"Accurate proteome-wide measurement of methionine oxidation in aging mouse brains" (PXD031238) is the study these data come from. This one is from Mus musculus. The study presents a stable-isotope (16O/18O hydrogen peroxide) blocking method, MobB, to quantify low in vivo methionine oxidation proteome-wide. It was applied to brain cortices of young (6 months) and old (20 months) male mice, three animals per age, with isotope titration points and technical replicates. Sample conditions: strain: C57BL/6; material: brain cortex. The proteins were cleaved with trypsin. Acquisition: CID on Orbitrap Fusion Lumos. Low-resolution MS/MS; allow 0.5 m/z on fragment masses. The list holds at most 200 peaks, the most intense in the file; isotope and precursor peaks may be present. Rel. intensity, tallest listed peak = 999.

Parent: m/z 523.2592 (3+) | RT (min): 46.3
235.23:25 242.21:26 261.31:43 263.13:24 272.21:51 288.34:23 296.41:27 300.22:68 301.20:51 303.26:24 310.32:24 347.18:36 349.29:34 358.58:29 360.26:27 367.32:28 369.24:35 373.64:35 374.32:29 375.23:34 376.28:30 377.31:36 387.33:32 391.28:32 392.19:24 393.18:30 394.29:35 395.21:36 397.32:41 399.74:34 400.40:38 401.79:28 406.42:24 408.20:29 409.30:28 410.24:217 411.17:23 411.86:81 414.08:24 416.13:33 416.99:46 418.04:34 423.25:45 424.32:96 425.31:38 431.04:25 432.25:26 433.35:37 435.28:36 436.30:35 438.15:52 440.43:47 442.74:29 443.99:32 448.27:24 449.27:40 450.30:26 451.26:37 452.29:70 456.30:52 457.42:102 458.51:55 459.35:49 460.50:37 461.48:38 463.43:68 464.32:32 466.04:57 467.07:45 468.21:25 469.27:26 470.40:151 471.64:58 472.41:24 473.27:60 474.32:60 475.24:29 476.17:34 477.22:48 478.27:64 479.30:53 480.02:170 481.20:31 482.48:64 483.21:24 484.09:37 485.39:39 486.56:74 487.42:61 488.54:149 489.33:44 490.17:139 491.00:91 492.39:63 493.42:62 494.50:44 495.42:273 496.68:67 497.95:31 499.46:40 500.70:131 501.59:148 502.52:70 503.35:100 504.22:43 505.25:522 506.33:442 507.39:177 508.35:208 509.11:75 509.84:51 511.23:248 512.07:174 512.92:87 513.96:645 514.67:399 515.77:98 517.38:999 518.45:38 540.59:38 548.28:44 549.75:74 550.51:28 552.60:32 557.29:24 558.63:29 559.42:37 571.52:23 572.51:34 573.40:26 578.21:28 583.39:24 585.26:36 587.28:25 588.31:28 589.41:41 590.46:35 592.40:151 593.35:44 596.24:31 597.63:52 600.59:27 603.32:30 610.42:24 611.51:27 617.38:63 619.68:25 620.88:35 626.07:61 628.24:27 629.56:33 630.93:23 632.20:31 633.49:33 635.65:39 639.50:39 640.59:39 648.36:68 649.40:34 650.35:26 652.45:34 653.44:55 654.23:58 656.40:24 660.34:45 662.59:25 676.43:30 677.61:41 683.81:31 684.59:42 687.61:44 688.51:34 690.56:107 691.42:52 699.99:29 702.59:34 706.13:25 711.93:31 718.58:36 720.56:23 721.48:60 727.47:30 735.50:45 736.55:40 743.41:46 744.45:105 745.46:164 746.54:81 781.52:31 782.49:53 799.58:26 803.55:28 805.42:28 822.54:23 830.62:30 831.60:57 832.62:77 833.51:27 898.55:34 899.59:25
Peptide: VAEGIFETEAPGGYK
How sure: confident
Modified residues: none
Mass error: -0.5 ppm
Backbone bonds with an ion: 4 of 14
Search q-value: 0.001
Protein's organism: Mus musculus
Observed mass: 1566.756 Da
Peak annotations: 411.86 = y8++ | 424.32 = y4 | 425.31 = y4 iso1 | 470.40 = b5 | 480.02 = b9-H2O++ | 503.35 = y5-H2O | 504.22 = y5-H2O iso1 | 517.38 = precursor-H2O+++ | 592.40 = y6 | 593.35 = y6 iso1 | 690.56 = y13-H2O++